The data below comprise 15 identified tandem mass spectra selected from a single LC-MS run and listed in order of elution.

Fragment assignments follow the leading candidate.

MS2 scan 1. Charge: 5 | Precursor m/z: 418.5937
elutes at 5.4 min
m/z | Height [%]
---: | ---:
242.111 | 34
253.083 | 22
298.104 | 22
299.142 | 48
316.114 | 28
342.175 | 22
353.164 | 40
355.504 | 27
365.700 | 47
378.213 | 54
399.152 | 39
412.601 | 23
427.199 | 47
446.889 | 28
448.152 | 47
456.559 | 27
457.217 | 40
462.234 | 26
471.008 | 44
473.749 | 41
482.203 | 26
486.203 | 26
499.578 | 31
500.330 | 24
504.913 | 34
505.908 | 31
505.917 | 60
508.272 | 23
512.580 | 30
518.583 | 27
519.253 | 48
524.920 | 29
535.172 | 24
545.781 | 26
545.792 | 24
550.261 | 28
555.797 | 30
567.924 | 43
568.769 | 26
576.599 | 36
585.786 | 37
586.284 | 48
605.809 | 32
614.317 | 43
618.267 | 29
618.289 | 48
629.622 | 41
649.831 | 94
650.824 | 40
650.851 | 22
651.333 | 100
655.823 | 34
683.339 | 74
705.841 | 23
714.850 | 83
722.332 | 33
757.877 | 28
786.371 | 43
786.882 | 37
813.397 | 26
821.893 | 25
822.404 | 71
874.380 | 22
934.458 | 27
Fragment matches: [(934.458, "y8"), (545.781, "y9^2 +R"), (614.317, "y10^2 +H"), (649.831, "y11^2 +A"), (757.877, "y13^2 +SE"), (786.371, "y14^2 +G"), (821.893, "y15^2 +A"), (629.622, "y17^3 +DE"), (365.700, "y6-H2O^2"), (605.809, "y10-NH3^2"), (705.841, "y12-NH3^2"), (813.397, "y15-NH3^2")]
Candidate peptides:
#1 MADEAGSEAHREGETRNTK, probability 0.90
Formula: C81H133N29O34S; Calculated monoisotopic mass: 2087.9290 Da; Protein's organism: Mus musculus; Precursor neutral mass: 2087.932 Da; Order not fixed by the main ion series: M1-A2, D3-E4, S7-E8, E12-K19

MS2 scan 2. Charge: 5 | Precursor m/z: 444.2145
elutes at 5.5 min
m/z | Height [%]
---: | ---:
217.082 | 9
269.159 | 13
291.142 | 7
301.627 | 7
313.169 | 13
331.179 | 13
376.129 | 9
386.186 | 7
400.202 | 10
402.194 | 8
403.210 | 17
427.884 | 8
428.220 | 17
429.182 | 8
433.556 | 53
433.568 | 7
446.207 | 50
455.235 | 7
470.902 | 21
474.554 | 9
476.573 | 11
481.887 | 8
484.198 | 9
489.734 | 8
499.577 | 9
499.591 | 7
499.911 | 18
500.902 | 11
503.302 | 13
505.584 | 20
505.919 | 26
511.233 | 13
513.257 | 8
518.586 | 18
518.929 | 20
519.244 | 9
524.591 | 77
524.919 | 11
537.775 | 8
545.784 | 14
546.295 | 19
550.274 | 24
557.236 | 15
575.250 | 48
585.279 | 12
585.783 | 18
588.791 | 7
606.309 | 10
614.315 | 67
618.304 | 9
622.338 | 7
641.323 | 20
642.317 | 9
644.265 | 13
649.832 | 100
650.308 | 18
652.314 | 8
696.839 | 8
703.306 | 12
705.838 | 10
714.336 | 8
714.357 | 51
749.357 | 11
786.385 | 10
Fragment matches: [(403.210, "y7^2"), (545.784, "y9^2 +RE"), (614.315, "y10^2 +H"), (649.832, "y11^2 +A"), (433.556, "y11^3"), (714.357, "y12^2 +E"), (476.573, "y12^3"), (505.584, "y13^3 +S"), (786.385, "y14^2 +G"), (524.591, "y14^3"), (331.179, "b3 +KMA"), (446.207, "b4 +D"), (575.250, "b5 +E"), (703.306, "b7 +AG"), (641.323, "y11-NH3^2"), (705.838, "y12-NH3^2"), (749.357, "y13-NH3^2"), (313.169, "b3-H2O"), (429.182, "b4-NH3"), (557.236, "b5-H2O"), (217.082, "SE internal"), (505.919, "y13^3 iso1")]
Candidate peptides:
#1 KMADEAGSEAHREGETRNTK, probability 0.99
Formula: C87H145N31O35S; Calculated monoisotopic mass: 2216.0240 Da; Protein's organism: Mus musculus; Precursor neutral mass: 2216.036 Da; Order not fixed by the main ion series: K1-A3, R12-E13, G14-K20

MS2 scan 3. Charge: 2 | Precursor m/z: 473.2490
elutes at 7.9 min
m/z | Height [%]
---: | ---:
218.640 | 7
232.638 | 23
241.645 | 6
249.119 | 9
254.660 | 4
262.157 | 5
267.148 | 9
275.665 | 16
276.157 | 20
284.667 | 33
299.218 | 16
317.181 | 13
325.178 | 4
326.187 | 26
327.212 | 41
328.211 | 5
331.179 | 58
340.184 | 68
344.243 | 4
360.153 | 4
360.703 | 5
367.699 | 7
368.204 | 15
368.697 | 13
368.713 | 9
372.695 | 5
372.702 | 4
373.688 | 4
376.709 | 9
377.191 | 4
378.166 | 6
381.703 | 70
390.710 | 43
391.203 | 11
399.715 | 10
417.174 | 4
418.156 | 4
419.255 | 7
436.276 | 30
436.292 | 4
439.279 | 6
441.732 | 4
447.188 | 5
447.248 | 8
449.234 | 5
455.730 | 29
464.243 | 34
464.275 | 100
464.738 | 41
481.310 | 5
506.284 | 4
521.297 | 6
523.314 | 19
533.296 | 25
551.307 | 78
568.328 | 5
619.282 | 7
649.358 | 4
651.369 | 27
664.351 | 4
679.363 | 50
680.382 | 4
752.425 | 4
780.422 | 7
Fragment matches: [(619.282, "y5"), (327.212, "b3 +RGL"), (464.275, "b4 +H"), (232.638, "b4^2"), (551.307, "b5 +S"), (276.157, "b5^2"), (679.363, "b6 +Q"), (340.184, "b6^2"), (780.422, "b7 +T"), (390.710, "b7^2"), (249.119, "y2-H2O"), (378.166, "y3-NH3"), (447.248, "b4-NH3"), (533.296, "b5-H2O"), (267.148, "b5-H2O^2"), (331.179, "b6-H2O^2"), (381.703, "b7-H2O^2"), (299.218, "a3"), (436.276, "a4"), (523.314, "a5"), (651.369, "a6"), (464.243, "parent-H2O^2"), (464.738, "parent-NH3^2")]
Candidate peptides:
#1 RGLHSQTF, probability 0.90
Formula: C41H64N14O12; Calculated monoisotopic mass: 944.4828 Da; Protein's organism: Mus musculus; Precursor neutral mass: 944.483 Da; Order not fixed by the main ion series: R1-L3

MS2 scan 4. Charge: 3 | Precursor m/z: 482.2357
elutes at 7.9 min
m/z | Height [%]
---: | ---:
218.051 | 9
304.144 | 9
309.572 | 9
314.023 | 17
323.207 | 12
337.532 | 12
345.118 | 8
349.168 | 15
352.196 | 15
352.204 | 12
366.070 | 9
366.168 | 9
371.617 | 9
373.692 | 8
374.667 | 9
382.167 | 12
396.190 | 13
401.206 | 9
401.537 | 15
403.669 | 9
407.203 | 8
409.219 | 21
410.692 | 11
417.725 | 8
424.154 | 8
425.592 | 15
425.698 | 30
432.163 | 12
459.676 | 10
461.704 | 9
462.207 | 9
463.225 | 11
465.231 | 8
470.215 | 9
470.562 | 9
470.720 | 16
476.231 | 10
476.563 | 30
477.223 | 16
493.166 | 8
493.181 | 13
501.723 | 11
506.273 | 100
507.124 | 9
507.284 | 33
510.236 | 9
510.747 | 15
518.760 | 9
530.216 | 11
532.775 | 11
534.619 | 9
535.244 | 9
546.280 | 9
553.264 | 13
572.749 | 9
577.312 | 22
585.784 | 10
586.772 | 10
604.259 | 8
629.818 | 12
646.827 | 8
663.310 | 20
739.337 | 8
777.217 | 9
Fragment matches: [(352.196, "y3 +PVH"), (409.219, "y4 +G"), (506.273, "y5 +P"), (577.312, "y6 +A"), (417.725, "y8^2 +KE"), (532.775, "y10^2 +ET"), (401.206, "y11^3 +H"), (629.818, "y12^2 +G"), (470.215, "b8^2"), (425.698, "b7-H2O^2"), (461.704, "b8-NH3^2"), (510.236, "b9-NH3^2"), (586.772, "b11-H2O^2"), (476.231, "parent-H2O^3"), (476.563, "parent-NH3^3"), (462.207, "b8-NH3^2 iso1")]
Candidate peptides:
#1 WGHETKEAPGPVH, probability 0.99
Formula: C65H93N19O19; Calculated monoisotopic mass: 1443.6895 Da; Protein's organism: Mus musculus; Precursor neutral mass: 1443.685 Da; Order not fixed by the main ion series: E4-T5, K6-E7, P11-H13

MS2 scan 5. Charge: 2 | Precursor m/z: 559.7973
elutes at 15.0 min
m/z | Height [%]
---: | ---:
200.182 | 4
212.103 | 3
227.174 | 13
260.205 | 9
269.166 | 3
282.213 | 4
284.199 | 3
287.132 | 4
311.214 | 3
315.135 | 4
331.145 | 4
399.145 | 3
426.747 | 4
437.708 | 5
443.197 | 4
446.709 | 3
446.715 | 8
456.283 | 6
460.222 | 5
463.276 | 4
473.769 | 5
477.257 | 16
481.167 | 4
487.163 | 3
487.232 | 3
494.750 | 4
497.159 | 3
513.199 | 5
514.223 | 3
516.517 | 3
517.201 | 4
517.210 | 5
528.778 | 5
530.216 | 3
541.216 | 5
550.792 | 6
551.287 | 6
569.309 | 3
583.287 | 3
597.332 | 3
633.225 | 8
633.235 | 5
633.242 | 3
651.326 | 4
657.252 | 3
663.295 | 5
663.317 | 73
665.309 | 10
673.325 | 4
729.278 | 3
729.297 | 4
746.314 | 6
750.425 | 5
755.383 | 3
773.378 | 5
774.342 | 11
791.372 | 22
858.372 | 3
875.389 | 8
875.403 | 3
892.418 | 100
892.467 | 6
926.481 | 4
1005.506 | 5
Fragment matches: [(477.257, "y4"), (663.317, "y6 +GE"), (791.372, "y7 +Q"), (892.418, "y8 +T"), (446.715, "y8^2"), (1005.506, "y9 +I"), (227.174, "b2 +LI"), (456.283, "b4 +TQ"), (460.222, "y4-NH3"), (774.342, "y7-NH3"), (875.389, "y8-NH3"), (437.708, "y8-H2O^2"), (494.750, "y9-NH3^2"), (550.792, "parent-H2O^2"), (551.287, "parent-NH3^2"), (331.145, "NCI internal")]
Candidate peptides:
#1 LITQGENCIK, probability 0.99
Formula: C47H83N13O16S; Calculated monoisotopic mass: 1117.5801 Da; Protein's organism: Mus musculus; Precursor neutral mass: 1117.580 Da; Order not fixed by the main ion series: G5-E6, N7-K10

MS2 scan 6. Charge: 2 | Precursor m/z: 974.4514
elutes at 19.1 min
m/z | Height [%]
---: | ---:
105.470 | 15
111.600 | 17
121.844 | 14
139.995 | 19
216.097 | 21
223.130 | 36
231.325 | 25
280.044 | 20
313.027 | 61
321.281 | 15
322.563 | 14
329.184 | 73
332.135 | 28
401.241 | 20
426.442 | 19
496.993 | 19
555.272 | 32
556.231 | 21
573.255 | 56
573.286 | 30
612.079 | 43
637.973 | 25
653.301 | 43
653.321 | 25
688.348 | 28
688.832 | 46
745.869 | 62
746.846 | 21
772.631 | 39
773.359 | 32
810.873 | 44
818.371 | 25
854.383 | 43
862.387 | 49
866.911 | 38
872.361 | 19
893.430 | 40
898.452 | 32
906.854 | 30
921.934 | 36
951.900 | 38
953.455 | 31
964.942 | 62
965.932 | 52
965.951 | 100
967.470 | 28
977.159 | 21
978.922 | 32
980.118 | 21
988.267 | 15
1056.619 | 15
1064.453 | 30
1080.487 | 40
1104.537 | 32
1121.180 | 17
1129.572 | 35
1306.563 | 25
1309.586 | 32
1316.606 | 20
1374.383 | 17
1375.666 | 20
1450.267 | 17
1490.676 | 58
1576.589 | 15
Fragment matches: [(967.470, "y9"), (1104.537, "y10 +H"), (1375.666, "y13 +PSS"), (1490.676, "y14 +D"), (866.911, "y16^2 +IE"), (216.097, "b2 +TN"), (329.184, "b3 +I"), (573.255, "b5 +ED"), (1080.487, "b10"), (556.231, "b5-NH3"), (965.932, "parent-NH3^2")]
Candidate peptides:
#1 TNIEDPSSHVPEFSSSSK, probability 0.90
Formula: C82H126N22O33; Calculated monoisotopic mass: 1946.8858 Da; Precursor neutral mass: 1946.888 Da; Order not fixed by the main ion series: T1-N2, P6-S8, P11-K18

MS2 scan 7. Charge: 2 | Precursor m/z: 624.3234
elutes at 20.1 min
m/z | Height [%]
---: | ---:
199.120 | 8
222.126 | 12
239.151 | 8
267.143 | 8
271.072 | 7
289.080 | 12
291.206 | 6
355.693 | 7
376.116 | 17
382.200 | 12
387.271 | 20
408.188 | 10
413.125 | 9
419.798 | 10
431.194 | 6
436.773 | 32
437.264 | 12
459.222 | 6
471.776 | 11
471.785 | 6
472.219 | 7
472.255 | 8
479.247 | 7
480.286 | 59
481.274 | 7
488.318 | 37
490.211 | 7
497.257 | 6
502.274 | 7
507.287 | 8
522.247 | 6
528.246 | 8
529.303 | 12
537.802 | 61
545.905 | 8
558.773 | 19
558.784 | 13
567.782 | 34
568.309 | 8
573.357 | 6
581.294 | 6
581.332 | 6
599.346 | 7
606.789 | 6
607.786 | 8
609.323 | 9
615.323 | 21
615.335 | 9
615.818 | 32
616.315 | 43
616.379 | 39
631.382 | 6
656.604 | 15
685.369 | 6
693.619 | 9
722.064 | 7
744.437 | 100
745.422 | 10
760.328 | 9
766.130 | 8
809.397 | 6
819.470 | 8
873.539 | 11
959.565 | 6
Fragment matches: [(387.271, "y3 +VRL"), (488.318, "y4 +T"), (616.379, "y5 +Q"), (744.437, "y6 +Q"), (436.773, "y7^2 +K"), (959.565, "y8 +S"), (480.286, "y8^2"), (537.802, "y9^2 +D"), (289.080, "b2 +(ac)-MD"), (376.116, "b3 +S"), (760.328, "b6 +KQQ"), (431.194, "b7^2 +T"), (558.773, "b9^2 +VR"), (599.346, "y5-NH3"), (471.776, "y8-NH3^2"), (271.072, "b2-H2O"), (472.219, "b8-NH3^2"), (615.323, "parent-H2O^2"), (615.818, "parent-NH3^2"), (459.222, "DSKQ internal"), (472.255, "SKQQ internal"), (616.315, "parent-NH3^2 iso1")]
Candidate peptides:
#1 (ac)-MDSKQQTVRL, probability 0.99
Formula: C51H90N16O18S; Calculated monoisotopic mass: 1246.6340 Da; Protein's organism: Mus musculus; Precursor neutral mass: 1246.632 Da; Order not fixed by the main ion series: V8-R9

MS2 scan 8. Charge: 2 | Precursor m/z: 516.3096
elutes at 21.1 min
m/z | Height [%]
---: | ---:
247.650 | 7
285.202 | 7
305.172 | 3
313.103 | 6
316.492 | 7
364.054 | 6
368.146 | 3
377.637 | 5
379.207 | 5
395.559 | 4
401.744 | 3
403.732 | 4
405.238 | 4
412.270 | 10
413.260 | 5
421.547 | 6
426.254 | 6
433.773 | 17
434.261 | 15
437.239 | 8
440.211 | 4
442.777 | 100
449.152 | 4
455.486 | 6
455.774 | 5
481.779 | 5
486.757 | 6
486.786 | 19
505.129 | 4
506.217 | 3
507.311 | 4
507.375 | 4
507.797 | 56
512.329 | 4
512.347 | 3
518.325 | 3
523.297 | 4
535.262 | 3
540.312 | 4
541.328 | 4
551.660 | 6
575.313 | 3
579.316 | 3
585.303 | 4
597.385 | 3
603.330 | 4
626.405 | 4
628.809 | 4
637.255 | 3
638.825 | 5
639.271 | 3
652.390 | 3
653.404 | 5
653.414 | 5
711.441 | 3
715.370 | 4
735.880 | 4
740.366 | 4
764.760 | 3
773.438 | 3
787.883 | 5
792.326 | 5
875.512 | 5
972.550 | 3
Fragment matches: [(379.207, "y3 +GRF"), (875.512, "y8"), (412.270, "b4"), (653.414, "b6 +QL"), (433.773, "b8^2 +GR"), (603.330, "y5-NH3"), (523.297, "b5-NH3"), (285.202, "a3"), (507.311, "parent-H2O^2"), (507.797, "parent-NH3^2")]
Candidate peptides:
#1 RGVVQLGRF, probability 0.90
Formula: C46H78N16O11; Calculated monoisotopic mass: 1030.6036 Da; Protein's organism: Mus musculus; Precursor neutral mass: 1030.605 Da; Order not fixed by the main ion series: G2-V4, Q5-L6, G7-R8

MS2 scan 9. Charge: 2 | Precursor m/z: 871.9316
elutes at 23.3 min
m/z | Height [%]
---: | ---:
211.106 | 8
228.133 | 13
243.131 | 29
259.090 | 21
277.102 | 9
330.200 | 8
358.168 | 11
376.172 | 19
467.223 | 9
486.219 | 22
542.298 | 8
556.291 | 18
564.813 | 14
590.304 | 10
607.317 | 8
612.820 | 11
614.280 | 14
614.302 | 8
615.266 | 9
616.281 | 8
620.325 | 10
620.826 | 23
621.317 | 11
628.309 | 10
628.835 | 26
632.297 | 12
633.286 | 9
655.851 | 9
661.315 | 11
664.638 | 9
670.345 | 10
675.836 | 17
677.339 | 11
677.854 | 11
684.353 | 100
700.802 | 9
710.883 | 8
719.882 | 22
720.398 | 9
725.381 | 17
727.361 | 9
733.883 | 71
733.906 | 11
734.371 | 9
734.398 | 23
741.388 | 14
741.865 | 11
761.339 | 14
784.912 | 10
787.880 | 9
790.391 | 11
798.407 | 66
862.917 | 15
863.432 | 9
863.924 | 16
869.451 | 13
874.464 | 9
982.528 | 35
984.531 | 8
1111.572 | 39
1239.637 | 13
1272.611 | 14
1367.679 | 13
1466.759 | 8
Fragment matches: [(277.102, "y2 +EE"), (376.172, "y3 +V"), (632.297, "y5 +QQ"), (761.339, "y6 +E"), (1272.611, "y10"), (243.131, "b2 +LE"), (741.388, "b6"), (869.451, "b7 +Q"), (982.528, "b8 +L"), (1111.572, "b9 +E"), (556.291, "b9^2"), (1239.637, "b10 +Q"), (620.325, "b10^2"), (1367.679, "b11 +Q"), (684.353, "b11^2"), (1466.759, "b12 +V"), (733.883, "b12^2"), (798.407, "b13^2 +E"), (259.090, "y2-H2O"), (486.219, "y4-H2O"), (614.280, "y5-H2O"), (615.266, "y5-NH3"), (628.309, "y10-NH3^2"), (741.865, "y12-H2O^2"), (675.836, "b11-NH3^2"), (725.381, "b12-NH3^2"), (862.917, "parent-H2O^2"), (863.432, "parent-NH3^2"), (228.133, "LN internal")]
Candidate peptides:
#1 LEDLNRQLEQQVEE, probability 0.99
Formula: C72H119N21O29; Calculated monoisotopic mass: 1741.8483 Da; Protein's organism: Mus musculus; Precursor neutral mass: 1741.849 Da; Order not fixed by the main ion series: L1-E2, D3-L4, N5-R6

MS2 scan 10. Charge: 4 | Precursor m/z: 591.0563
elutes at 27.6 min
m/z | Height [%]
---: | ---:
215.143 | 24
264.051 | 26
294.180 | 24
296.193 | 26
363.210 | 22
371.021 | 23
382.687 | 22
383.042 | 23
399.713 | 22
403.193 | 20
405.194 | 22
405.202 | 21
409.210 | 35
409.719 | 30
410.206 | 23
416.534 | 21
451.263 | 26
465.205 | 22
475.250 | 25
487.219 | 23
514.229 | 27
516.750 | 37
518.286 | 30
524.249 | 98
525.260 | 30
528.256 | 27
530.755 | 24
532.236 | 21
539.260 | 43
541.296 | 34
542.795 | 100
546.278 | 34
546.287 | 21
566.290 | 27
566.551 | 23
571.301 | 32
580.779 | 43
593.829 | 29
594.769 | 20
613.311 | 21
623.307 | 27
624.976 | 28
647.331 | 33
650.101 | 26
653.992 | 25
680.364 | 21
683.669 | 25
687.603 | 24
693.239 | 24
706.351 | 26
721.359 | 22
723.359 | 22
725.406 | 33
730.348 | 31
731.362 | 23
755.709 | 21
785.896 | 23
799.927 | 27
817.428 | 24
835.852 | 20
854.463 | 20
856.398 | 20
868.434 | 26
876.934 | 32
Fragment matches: [(294.180, "y2 +KF"), (409.210, "y3 +D"), (680.364, "y6 +ASL"), (817.428, "y7 +H"), (542.795, "y10^2 +PAV"), (566.290, "y21^4"), (723.359, "b14^2"), (876.934, "b17^2 +VHA"), (868.434, "y16-NH3^2"), (296.193, "b3-H2O")]
Candidate peptides:
#1 VTLASHHPADFTPAVHASLDKF, probability 0.90
Formula: C108H161N29O31; Calculated monoisotopic mass: 2360.1913 Da; Precursor neutral mass: 2360.196 Da; Order not fixed by the main ion series: T2-T12, P13-A14, S18-L19, K21-F22

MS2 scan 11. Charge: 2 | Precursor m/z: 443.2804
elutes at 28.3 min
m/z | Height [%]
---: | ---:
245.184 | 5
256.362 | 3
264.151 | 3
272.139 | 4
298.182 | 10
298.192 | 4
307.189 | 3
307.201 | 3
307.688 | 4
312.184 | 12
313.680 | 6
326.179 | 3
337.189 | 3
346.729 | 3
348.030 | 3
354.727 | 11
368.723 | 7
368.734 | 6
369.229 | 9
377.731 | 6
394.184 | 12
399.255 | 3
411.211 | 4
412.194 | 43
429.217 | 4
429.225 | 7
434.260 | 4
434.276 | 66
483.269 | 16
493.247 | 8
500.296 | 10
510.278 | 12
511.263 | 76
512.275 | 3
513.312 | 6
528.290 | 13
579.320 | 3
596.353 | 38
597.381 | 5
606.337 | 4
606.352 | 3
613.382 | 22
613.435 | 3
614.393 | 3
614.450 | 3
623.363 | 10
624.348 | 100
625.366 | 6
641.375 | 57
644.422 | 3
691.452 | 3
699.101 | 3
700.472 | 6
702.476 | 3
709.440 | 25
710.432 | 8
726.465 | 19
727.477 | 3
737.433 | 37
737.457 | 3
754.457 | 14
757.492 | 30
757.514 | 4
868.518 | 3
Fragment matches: [(245.184, "y2 +LL"), (613.435, "y5 +RVL"), (700.472, "y6 +S"), (757.492, "y7 +G"), (429.217, "b4"), (528.290, "b5 +V"), (641.375, "b6 +L"), (754.457, "b7 +L"), (377.731, "b7^2"), (411.211, "b4-H2O"), (412.194, "b4-NH3"), (510.278, "b5-H2O"), (511.263, "b5-NH3"), (623.363, "b6-H2O"), (624.348, "b6-NH3"), (312.184, "b6-H2O^2"), (737.433, "b7-NH3"), (368.723, "b7-H2O^2"), (500.296, "a5"), (613.382, "a6"), (726.465, "a7"), (434.276, "parent-H2O^2")]
Candidate peptides:
#1 QGSRVLLL, probability 0.99
Formula: C39H72N12O11; Calculated monoisotopic mass: 884.5444 Da; Protein's organism: Mus musculus; Precursor neutral mass: 884.546 Da; Order not fixed by the main ion series: none

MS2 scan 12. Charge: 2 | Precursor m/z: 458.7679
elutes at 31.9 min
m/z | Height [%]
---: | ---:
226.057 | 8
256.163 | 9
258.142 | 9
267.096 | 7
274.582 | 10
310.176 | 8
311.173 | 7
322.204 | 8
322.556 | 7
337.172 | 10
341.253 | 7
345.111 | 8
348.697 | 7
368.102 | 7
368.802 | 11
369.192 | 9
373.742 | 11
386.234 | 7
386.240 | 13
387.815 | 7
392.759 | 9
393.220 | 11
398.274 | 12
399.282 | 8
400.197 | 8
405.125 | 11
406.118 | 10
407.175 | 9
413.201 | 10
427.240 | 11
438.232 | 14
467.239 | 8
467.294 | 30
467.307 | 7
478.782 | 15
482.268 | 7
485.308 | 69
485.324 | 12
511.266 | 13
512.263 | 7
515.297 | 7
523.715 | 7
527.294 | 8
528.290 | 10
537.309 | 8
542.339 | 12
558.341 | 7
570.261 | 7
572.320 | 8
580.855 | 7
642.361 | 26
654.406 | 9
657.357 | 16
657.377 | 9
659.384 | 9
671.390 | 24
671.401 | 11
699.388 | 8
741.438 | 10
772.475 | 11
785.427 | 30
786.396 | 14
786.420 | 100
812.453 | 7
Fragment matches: [(659.384, "y5"), (772.475, "y6 +I"), (258.142, "b3 +SGI"), (386.240, "b4 +K"), (485.308, "b5 +V"), (671.390, "b6 +W"), (785.427, "b7 +N"), (393.220, "b7^2"), (642.361, "y5-NH3"), (812.453, "y7-NH3"), (467.294, "b5-H2O"), (341.253, "IKV internal"), (398.274, "GIKV internal"), (400.197, "VWN internal"), (528.290, "KVWN internal")]
Candidate peptides:
#1 SGIKVWNL, probability 0.99
Formula: C43H69N11O11; Calculated monoisotopic mass: 915.5178 Da; Protein's organism: Mus musculus; Precursor neutral mass: 915.521 Da; Order not fixed by the main ion series: S1-G2

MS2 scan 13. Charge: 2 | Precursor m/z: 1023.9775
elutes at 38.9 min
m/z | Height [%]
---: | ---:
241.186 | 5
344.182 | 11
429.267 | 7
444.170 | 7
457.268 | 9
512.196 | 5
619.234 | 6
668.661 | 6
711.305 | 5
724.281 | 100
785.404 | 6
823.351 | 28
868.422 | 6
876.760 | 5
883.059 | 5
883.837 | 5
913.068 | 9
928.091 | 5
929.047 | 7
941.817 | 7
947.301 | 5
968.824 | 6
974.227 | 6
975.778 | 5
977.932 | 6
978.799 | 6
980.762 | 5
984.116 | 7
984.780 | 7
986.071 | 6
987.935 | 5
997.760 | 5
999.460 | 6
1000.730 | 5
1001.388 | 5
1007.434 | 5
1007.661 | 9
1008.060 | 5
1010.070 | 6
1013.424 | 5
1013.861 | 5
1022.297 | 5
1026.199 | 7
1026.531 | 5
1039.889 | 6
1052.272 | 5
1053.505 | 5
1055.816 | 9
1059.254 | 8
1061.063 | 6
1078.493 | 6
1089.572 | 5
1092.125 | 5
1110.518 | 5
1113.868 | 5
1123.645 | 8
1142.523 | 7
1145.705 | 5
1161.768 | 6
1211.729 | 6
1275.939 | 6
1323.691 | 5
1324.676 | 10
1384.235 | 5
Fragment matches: [(512.196, "y5"), (724.281, "y7 +PD"), (823.351, "y8 +V"), (344.182, "b3 +TLE"), (457.268, "b4 +I"), (785.404, "b8"), (1323.691, "b13"), (619.234, "PDGDFS internal")]
Candidate peptides:
#1 TLEIPGSSDPNIVPDGDFSS, probability 0.90
Formula: C88H135N21O35; Calculated monoisotopic mass: 2045.9429 Da; Protein's organism: Mus musculus; Precursor neutral mass: 2045.940 Da; Order not fixed by the main ion series: T1-E3, P5-S8, D9-I12, P14-D15, G16-S20

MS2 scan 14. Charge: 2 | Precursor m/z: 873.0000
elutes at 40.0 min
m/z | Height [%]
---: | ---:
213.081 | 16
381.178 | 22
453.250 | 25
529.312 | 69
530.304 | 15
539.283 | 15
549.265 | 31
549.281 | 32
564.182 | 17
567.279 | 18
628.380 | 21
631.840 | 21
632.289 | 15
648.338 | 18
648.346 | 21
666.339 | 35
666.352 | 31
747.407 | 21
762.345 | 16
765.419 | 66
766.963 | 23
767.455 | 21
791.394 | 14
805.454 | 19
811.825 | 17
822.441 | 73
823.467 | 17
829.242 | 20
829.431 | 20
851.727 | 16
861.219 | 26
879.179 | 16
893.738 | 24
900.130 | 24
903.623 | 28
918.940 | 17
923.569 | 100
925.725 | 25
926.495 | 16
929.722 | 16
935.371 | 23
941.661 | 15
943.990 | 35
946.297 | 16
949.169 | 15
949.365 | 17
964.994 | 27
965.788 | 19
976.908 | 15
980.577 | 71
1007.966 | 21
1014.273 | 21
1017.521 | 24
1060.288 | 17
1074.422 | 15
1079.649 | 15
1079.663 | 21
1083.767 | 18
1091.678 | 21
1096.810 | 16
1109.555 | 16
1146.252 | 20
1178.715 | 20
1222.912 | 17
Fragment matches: [(529.312, "y5"), (628.380, "y6 +V"), (923.569, "y9 +PVV"), (980.577, "y10 +G"), (1079.663, "y11 +V"), (1178.715, "y12 +V"), (766.963, "y16^2"), (381.178, "b4"), (567.279, "b6 +SV"), (666.352, "b7 +V"), (765.419, "b8 +V"), (822.441, "b9 +G"), (549.265, "b6-H2O"), (648.338, "b7-H2O"), (747.407, "b8-H2O"), (539.283, "a6")]
Candidate peptides:
#1 DPPASVVVGPVVVPRGLS, probability 0.90
Formula: C79H133N21O23; Calculated monoisotopic mass: 1743.9883 Da; Protein's organism: Mus musculus; Precursor neutral mass: 1743.985 Da; Order not fixed by the main ion series: D1-P2, P3-A4, S5-V6, P10-V12, P14-S18

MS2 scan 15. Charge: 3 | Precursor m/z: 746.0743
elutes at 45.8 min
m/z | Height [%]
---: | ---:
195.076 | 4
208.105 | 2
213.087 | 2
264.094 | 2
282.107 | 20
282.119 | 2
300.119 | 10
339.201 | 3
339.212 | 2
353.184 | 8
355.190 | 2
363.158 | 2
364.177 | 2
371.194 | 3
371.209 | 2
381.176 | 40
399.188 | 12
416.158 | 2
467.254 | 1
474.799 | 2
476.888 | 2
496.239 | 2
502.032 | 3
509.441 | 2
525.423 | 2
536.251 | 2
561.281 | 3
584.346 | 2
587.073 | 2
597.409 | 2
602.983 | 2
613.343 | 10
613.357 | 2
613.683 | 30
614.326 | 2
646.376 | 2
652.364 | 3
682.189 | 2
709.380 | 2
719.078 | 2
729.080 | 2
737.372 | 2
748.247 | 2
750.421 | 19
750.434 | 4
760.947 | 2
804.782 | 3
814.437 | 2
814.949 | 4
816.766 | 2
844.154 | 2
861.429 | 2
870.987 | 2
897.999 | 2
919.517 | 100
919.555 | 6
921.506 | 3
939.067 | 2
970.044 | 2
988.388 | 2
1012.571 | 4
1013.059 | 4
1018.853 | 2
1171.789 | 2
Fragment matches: [(652.364, "y11^2"), (750.421, "y13^2 +PV"), (870.987, "y15^2 +LQ"), (919.517, "y16^2 +P"), (1012.571, "y18^2 +SV"), (213.087, "b2 +DP"), (300.119, "b3 +S"), (399.188, "b4 +V"), (496.239, "b5 +P"), (195.076, "b2-H2O"), (282.107, "b3-H2O"), (381.176, "b4-H2O"), (371.194, "a4"), (339.201, "PLQ internal")]
Candidate peptides:
#1 DPSVPLQPVTPLQLFEGRRS, probability 0.90
Formula: C100H162N28O30; Calculated monoisotopic mass: 2235.2012 Da; Precursor neutral mass: 2235.201 Da; Order not fixed by the main ion series: D1-P2, L6-Q7, P8-V9, T10-S20

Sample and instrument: Organism(s): Mus musculus. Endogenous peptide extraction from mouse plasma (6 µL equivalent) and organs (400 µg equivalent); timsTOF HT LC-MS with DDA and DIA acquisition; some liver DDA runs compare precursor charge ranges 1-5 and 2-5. Experimental condition: material: plasma; extract: endogenous peptide extract. Was there a digestion step? No, the peptides were measured without protease treatment. The data come from timsTOF HT.